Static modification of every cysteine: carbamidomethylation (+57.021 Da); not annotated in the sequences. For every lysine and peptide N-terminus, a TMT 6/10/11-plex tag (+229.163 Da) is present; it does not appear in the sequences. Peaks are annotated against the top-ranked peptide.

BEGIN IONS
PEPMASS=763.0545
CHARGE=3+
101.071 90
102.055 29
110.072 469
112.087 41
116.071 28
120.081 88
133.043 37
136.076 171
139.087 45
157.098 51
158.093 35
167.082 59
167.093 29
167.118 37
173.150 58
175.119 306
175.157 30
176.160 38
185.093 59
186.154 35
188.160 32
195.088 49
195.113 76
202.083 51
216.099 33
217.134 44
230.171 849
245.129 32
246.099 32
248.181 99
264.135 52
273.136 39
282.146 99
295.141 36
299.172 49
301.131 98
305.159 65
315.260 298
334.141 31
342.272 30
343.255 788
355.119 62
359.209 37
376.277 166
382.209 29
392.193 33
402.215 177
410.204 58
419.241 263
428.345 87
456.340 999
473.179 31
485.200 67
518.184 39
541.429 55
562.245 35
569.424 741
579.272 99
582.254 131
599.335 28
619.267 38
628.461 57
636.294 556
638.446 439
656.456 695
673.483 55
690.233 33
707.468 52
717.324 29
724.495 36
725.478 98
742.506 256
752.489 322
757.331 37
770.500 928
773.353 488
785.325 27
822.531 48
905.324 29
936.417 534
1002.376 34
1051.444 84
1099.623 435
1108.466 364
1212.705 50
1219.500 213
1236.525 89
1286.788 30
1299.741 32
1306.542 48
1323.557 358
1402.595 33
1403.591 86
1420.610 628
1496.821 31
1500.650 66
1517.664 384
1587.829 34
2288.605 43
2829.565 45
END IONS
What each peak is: Q immonium 101.071 | H immonium 110.072 | R-NH3 immonium 112.087 | F immonium 120.081 | C(cam) immonium 133.043 | Y immonium 136.076 | internal-PS-CO 157.098 | y1-NH3 158.093 | internal-PS-H2O 167.082 | internal-HG-CO 167.093 | internal-PP-CO 167.118 | y1 175.119 | internal-PS 185.093 | internal-HG 195.088 | internal-PP 195.113 | internal-SN 202.083 | internal-SQ 216.099 | internal-PF-CO 217.134 | tag ion 230.171 | internal-PF 245.129 | internal-PPS-H2O 264.135 | internal-YH-CO 273.136 | internal-PPS 282.146 | internal-YH 301.131 | y2-NH3 305.159 | a1 315.260 | b1 343.255 | internal-HGC 355.119 | y3-NH3 402.215 | internal-PPSQ 410.204 | y3 419.241 | a2 428.345 | b2 456.340 | internal-GDYH 473.179 | internal-PSQGD 485.200 | internal-YHGC 518.184 | a3 541.429 | y4-NH3 562.245 | b3 569.424 | y4 579.272 | internal-PPSQGD 582.254 | y5-NH3 619.267 | a4 628.461 | y5 636.294 | b4-H2O 638.446 | b4 656.456 | a5 742.506 | b5-H2O 752.489 | b5 770.500 | y6 773.353 | y7 936.417 | y8 1051.444 | y9 1108.466 | y10-NH3 1219.500 | y10 1236.525 | y11-NH3 1306.542 | y11 1323.557 | y12-H2O 1402.595 | y12-NH3 1403.591 | y12 1420.610 | y13-NH3 1500.650 | y13 1517.664
Candidate sequences:
#1 IILSNPPSQGDYHGCPFR [0.99]
Mods: only the fixed ones | Theoretical neutral mass: 2286.1418 Da | Precursor error: -0.1 ppm | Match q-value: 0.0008 | Protein: DNA primase large subunit (PRIM2, P49643) | Protein positions: 370-387 | Protein's organism: Homo sapiens | Residues the ladder does not order: P16-F17

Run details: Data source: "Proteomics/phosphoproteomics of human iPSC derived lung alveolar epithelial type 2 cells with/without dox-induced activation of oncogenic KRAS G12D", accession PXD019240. Taxon: Homo sapiens. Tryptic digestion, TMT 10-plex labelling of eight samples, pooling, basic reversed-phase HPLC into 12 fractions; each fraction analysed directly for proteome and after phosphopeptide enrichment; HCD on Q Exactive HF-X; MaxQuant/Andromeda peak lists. Conditions of this sample: strain: iPSC line with NKX2-1 GFP and SFTPC tdTomato reporters; material: iPSC-derived alveolar epithelial type 2 cells; genotype: doxycycline-inducible KRAS G12D in AAVS1; extract: whole proteome; tmt mix: doxycycline vs vehicle. Protease used: trypsin. Acquisition was done on Q Exactive HF-X. The software merged each recognised isotope cluster into one peak at charge 1.